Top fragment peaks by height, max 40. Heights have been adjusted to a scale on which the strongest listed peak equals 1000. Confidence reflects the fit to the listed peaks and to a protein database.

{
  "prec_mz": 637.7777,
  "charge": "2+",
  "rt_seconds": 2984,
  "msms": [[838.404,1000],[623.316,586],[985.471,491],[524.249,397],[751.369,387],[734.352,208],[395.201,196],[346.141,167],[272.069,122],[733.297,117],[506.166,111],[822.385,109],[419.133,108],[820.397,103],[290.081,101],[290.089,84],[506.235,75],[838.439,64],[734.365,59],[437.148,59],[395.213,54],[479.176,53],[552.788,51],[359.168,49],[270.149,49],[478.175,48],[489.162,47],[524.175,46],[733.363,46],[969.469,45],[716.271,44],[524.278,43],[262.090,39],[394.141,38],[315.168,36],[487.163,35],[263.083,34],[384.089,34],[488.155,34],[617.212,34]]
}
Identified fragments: [(395.201, "y3"), (524.249, "y4"), (623.316, "y5"), (751.369, "y6"), (838.404, "y7"), (985.471, "y8"), (290.081, "b2"), (437.148, "b3"), (524.175, "b4"), (506.235, "y4-H2O"), (733.363, "y6-H2O"), (734.352, "y6-NH3"), (820.397, "y7-H2O"), (272.069, "b2-H2O"), (419.133, "b3-H2O"), (506.166, "b4-H2O"), (733.297, "b6-H2O"), (262.090, "a2"), (315.168, "internal SQV")]
ID: EC[Carbamidomethyl]FSQVEGYR
Conf.: very high, 99%
Modified residues: carbamidomethylation on C2; Intensity explained: 78%; Species: Schizosaccharomyces pombe; Order not shown by the fragments: E1-C2, G8-R10

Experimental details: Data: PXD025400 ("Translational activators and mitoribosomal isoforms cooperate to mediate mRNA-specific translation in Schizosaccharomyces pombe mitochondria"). Taxon: Schizosaccharomyces pombe 927. Anti-cMyc immunoprecipitation from mitochondria (Mg2+), short SDS-PAGE migration, Coomassie staining, in-gel trypsin digestion; nanoElute C18 Aurora column 100 min gradient, timsTOF Pro PASEF DDA, m/z 100-1700. Experimental condition: material: mitochondria; extract: anti-cMyc immunoprecipitate. The digest was prepared with trypsin. Instrument of acquisition: timsTOF Pro.